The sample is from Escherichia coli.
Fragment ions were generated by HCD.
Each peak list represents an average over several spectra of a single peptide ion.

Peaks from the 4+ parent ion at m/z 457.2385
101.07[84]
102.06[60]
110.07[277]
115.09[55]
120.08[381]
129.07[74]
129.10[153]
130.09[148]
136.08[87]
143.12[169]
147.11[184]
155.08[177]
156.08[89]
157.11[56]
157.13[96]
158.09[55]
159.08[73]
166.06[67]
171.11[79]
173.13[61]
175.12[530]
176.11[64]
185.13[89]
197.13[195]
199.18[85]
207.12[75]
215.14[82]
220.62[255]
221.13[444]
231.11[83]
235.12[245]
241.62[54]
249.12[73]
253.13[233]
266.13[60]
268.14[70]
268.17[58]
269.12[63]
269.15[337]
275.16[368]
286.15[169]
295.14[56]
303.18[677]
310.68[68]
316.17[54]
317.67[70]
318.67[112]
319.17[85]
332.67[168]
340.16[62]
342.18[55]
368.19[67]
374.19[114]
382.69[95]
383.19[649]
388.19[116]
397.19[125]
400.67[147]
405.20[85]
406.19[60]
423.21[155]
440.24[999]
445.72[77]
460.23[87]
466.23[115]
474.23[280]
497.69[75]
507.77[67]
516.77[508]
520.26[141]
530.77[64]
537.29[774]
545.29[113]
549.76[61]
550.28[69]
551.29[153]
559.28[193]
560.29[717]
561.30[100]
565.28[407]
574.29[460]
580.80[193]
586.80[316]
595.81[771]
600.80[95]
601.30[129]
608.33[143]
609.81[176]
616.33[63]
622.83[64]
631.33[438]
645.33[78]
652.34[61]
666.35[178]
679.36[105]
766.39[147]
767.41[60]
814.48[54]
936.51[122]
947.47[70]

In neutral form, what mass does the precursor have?
Subtract 1.00728 from the m/z and multiply the result by 4: 1824.925 Da.

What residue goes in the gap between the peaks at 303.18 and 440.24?
For a gap of 137.06, the match is histidine (H), with residue mass 137.06.

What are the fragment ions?
175.12 y1+; 303.18 y2+; 440.24 y3+; 220.62 y3++; 537.29 y4+; 269.15 y4++; 608.33 y5+; 679.36 y6+; 766.39 y7+; 936.51 y9+; 185.13 b2+; 947.47 b9+; 157.11 y1-H2O+; 158.09 y1-NH3+; 286.15 y2-NH3+; 423.21 y3-NH3+; 520.26 y4-NH3+; 157.13 a2+; 268.17 int. PGL; 101.07 Imm-Q; 110.07 Imm-H

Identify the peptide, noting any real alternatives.
  ALLQISEPGLSAAPHQR and a potassium ion in place of a proton (+37.956 Da), position not fixed by the fragments: 0.99

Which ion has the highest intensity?
The signal at m/z 440.24 is annotated y3+: the last 3 residues (HQR), charge 1+.

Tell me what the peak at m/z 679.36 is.
The annotation at m/z 679.36 is y6+, which stands for the last 6 residues (AAPHQR), charge 1+.